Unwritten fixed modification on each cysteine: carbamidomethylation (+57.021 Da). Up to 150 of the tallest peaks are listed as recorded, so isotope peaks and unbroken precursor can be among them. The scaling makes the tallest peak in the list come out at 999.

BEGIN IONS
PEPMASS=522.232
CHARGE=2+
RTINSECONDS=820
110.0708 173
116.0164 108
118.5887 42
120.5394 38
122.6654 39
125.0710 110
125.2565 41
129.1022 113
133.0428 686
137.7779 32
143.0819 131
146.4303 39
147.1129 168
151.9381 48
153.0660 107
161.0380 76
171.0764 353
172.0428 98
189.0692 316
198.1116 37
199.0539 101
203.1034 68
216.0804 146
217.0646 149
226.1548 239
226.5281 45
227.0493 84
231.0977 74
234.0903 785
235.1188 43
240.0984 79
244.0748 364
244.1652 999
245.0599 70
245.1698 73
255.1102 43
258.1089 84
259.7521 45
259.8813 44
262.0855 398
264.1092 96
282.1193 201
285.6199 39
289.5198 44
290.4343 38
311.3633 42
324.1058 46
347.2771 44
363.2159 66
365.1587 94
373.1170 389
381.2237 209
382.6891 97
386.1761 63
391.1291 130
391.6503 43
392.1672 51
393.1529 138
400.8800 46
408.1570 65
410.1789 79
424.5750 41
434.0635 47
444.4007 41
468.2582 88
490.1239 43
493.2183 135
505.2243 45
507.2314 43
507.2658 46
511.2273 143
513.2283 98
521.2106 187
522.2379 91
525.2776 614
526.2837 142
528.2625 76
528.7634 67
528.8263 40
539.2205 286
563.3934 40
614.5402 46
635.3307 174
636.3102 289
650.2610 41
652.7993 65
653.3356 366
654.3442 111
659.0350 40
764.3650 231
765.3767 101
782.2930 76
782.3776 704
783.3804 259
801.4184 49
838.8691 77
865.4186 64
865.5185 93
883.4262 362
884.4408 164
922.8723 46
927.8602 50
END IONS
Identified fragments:
  147.1129 y1
  244.1652 y2
  381.2237 y3
  468.2582 y4
  525.2776 y5
  653.3356 y6
  782.3776 y7
  883.4262 y8
  262.0855 b2
  391.1291 b3
  129.1022 y1-18
  226.1548 y2-18
  363.2159 y3-18
  507.2658 y5-18
  635.3307 y6-18
  636.3102 y6-17
  764.3650 y7-18
  382.6891 y7-18^2+
  865.4186 y8-18
  244.0748 b2-18
  373.1170 b3-18
  782.2930 b7-18
  391.6503 b7-18^2+
  133.0428 a1
  234.0903 a2
  513.2283 p-18^2+
  203.1034 int(TE-28)
  231.0977 int(TE)
  235.1188 int(HP)
  240.0984 int(EQ-18)
  258.1089 int(EQ)
  264.1092 int(GSH-18)
  282.1193 int(GSH)
  410.1789 int(QGSH)
  110.0708 immonium H
  245.1698 y2 M+1
  526.2837 y5 M+1
  654.3442 y6 M+1
  783.3804 y7 M+1
Suggested sequence: CTEQGSHPK
Confidence: 99%
Mods: only the fixed ones
Chemical formula: C41H66N14O16S
Theoretical neutral mass: 1042.4502 Da
Protein: Myosin-11 (MYH11, P35749)
Location: 554-562
Protein's organism: Homo sapiens
Neutral mass: 1042.449 Da

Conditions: The sample was prepared from Homo sapiens. Ions fragmented via HCD.